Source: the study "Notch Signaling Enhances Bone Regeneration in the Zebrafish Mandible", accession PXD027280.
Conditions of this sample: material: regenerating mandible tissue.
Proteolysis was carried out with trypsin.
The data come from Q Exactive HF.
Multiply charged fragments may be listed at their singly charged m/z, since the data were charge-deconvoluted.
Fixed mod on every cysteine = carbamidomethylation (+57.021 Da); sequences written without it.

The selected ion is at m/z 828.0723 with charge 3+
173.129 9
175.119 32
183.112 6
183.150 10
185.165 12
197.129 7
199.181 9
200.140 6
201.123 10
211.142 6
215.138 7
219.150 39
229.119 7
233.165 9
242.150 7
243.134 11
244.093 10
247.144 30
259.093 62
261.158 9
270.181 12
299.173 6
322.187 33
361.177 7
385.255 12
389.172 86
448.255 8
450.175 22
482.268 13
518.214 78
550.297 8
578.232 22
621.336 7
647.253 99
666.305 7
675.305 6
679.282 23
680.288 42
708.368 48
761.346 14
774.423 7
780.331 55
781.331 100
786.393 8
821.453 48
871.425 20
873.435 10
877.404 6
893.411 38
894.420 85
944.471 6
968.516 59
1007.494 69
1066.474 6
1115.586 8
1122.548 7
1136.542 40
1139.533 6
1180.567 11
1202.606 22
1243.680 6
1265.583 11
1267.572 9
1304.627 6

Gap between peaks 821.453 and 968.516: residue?
The gap equals 147.063 and corresponds to phenylalanine (F), which has a residue mass of 147.068.

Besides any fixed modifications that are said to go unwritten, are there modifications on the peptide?
No modification to report.

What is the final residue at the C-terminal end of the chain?
R = arginine.

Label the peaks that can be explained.
175.119,y1
322.187,y2
550.297,y4
621.336,y5
708.368,y6
821.453,y7
968.516,y8
1115.586,y9
1202.606,y10
244.093,b2
675.305,b12-H2O(2+)

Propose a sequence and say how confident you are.
DQLNNHQSELTSFFLSALDFR (confidence 99%)

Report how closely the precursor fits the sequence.
Referenced to the computed m/z of 828.0714, the error is +1.1 ppm.